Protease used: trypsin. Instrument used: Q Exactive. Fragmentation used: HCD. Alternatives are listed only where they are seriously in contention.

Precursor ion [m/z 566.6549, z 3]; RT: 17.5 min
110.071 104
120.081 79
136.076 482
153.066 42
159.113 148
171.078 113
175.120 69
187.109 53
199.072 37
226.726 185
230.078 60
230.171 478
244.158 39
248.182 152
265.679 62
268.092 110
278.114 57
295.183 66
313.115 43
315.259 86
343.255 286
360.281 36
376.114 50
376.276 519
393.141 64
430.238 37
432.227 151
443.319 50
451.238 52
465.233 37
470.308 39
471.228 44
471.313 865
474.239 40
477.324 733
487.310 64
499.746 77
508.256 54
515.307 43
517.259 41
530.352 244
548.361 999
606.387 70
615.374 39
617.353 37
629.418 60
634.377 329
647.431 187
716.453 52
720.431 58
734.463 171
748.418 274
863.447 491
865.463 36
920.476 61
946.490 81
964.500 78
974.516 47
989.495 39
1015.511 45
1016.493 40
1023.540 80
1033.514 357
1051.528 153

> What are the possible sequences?
(+229.16)-LQYNDTSVATK(+229.16)
How sure: 90%

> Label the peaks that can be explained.
548.361: y3 | 471.313: b2 | 477.324: y2 | 376.276: y1 | 863.447: b5 | 136.076: immonium Y | 230.171: intact tag | 1033.514: b7-H2O | 634.377: b3 | 343.255: b1 | 748.418: b4 | 530.352: y3-H2O | 647.431: y4 | 734.463: y5 | 1051.528: b7 | 159.113: int SV-CO | 315.259: a1 | 946.490: b6-H2O | 1023.540: a7 | 964.500: b6 | 606.387: a3 | 393.141: int YND | 265.679: y3-H2O^2+ | 230.078: int ND | 629.418: y4-H2O | 720.431: a4 | 278.114: int YN | 187.109: int SV | 716.453: y5-H2O | 443.319: a2 | 617.353: b3-NH3

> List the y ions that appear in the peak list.
y1, y2, y3, y4 and y5.

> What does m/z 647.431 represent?
At m/z 647.431: y4, corresponding to the last 4 residues (VATK), charge 1+.

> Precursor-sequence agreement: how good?
Theoretical m/z 566.6540; mass error +1.6 ppm.

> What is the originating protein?
Ubiquitin C-terminal hydrolase 12 (UBP12, Q9FPT1), residues 253 to 263 (shared; other genes: 6).